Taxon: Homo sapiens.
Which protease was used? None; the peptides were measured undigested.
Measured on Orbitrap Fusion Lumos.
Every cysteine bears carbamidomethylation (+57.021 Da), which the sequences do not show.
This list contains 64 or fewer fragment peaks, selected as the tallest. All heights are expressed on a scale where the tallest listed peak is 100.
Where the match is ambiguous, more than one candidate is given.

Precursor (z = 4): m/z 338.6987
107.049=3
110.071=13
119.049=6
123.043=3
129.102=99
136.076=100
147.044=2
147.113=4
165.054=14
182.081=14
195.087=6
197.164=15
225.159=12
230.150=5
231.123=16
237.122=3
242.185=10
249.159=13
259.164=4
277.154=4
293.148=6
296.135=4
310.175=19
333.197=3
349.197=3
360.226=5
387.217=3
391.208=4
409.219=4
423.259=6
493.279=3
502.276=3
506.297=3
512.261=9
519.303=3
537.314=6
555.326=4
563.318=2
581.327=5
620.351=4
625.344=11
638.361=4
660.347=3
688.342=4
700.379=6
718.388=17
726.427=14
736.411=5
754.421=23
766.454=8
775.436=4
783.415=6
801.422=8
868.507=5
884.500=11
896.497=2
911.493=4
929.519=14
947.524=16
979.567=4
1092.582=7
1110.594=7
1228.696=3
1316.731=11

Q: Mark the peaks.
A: 136.076 is immonium Y | 754.421 is b6-17 | 310.175 is y2 | 718.388 is y6 | 947.524 is y8 | 182.081 is y1 | 929.519 is b8 | 110.071 is immonium H | 249.159 is LY-28 internal | 225.159 is b2-17 | 242.185 is b2 | 1110.594 is y9 | 1092.582 is y9-18 | 700.379 is y6-18 | 423.259 is y3 | 293.148 is y2-17 | 195.087 is HG internal | 230.150 is TK internal | 581.327 is y5 | 409.219 is HGTL internal | 296.135 is HGT internal | 277.154 is LY internal | 506.297 is b4 | 563.318 is y5-18

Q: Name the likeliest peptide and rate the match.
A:
1. KLYTKHGTLKY [0.99]

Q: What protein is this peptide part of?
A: BOS complex subunit NOMO1 (NOMO1, Q15155), residues 57 to 67; number of other genes with the same peptide: 2.

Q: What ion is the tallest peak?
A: At m/z 136.076: immonium Y, corresponding to the immonium ion of tyrosine.